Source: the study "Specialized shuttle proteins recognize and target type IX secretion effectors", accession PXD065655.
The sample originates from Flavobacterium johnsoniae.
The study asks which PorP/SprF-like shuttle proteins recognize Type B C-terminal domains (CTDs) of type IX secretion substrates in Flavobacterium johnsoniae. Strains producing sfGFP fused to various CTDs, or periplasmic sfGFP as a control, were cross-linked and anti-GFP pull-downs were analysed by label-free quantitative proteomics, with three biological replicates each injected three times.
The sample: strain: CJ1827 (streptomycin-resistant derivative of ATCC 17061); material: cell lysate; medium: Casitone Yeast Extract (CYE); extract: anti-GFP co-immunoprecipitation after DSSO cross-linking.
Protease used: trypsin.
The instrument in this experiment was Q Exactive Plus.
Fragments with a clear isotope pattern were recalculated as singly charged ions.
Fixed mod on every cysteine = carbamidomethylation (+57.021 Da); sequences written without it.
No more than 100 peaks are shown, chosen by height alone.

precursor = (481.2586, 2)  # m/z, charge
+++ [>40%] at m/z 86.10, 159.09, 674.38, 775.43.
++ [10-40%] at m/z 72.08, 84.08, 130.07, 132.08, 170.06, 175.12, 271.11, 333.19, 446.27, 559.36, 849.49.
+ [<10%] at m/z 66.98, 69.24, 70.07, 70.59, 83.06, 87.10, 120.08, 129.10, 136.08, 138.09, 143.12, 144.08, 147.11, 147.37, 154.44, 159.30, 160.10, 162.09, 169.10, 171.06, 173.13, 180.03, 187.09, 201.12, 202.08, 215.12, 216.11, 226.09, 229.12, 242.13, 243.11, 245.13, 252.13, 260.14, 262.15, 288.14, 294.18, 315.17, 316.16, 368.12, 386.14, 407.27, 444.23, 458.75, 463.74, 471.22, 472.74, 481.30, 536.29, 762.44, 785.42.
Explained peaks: 175.12 = y1 +R, 262.15 = y2 +S, 333.19 = y3 +A, 446.27 = y4 +L, 559.36 = y5 +I, 674.38 = y6 +D, 775.43 = y7 +T, 288.14 = b2 +WT, 245.13 = y2-NH3, 316.16 = y3-NH3, 260.14 = a2, 201.12 = DI-CO internal, 229.12 = DI internal, 86.10 = immonium L/I, 159.09 = immonium W, 87.10 = immonium L/I iso1, 160.10 = immonium W iso1
Candidate sequences:
  WTDILASR	99%
Modified residues: none
Molecular formula: C43H68N12O13
Calculated mass: 960.5029 Da
Precursor mass error: -0.2 ppm
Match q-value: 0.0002
Order taken from the database: none